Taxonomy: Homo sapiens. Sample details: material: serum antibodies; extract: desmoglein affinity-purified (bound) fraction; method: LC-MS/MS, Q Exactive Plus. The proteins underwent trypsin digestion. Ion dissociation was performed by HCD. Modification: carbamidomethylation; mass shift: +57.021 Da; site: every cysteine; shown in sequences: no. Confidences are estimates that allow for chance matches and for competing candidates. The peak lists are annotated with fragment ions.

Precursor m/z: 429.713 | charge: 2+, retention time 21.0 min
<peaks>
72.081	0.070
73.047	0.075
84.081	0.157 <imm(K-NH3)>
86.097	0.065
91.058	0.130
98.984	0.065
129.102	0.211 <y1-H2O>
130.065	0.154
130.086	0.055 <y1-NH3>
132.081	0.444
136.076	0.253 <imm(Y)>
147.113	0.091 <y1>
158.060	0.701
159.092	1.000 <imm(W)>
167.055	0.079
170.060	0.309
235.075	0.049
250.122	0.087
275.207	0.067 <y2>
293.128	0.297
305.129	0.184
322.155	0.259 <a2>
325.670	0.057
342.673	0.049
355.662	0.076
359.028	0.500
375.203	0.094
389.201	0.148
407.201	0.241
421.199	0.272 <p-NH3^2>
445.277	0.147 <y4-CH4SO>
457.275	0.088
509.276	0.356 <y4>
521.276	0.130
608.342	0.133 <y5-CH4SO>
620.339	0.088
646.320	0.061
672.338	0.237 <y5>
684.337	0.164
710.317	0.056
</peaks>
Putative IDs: {"WYSM[Oxidation]KK": "98%"}
Backbone bonds with an ion: 4 of 5
Protein: Fibrinogen gamma chain (FGG, P02679)
Residues the ladder does not order: S3-M4